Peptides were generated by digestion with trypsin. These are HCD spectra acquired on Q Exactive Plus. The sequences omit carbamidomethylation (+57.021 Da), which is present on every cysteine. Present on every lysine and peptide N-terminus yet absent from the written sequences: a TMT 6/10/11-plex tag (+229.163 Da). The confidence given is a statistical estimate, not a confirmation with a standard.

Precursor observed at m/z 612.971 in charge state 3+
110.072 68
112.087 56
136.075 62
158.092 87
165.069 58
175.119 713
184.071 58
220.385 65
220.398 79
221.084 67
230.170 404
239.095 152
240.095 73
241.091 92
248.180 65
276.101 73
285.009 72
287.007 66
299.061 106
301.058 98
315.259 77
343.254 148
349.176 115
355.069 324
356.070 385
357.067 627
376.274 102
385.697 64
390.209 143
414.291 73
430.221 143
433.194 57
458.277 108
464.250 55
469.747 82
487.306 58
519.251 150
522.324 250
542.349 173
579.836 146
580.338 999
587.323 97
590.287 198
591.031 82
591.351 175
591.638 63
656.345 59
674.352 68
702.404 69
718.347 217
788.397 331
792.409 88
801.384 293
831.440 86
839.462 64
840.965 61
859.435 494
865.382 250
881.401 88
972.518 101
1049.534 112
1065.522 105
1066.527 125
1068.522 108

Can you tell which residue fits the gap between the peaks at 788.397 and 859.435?
A residue mass of 71.037, that of alanine (A), matches the observed gap of 71.038.

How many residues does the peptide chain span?
14 residues.

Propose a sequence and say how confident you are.
IDESNAIM[Oxidation]QAESQR
Estimated probability: 99%

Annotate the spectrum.
y(1) 175.12
y(3) 390.21
y(4) 519.25
y(5) 590.29
y(6) 718.35
y(7) 865.38
y(7) 2+ 433.19
b(1) 343.25
b(2) 458.28
b(3) 587.32
b(4) 674.35
b(5) 788.40
b(6) 859.44
b(7) 972.52
y(1)-NH3 158.09
y(7)-CH4SO 801.38
b(4)-H2O 656.35
a(1) 315.26
a(6) 831.44
precursor-CH4SO 3+ 591.64
imm. R-NH3 112.09
intact tag 230.17

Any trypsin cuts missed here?
None were missed.

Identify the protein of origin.
Putative sulfate exporter family transporter (DQK91_12760, A0A6P1ZIS2), residues 33 to 46.

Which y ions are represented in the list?
y1, y3, y4, y5, y6 and y7.

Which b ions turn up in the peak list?
b1, b2, b3, b4, b5, b6 and b7.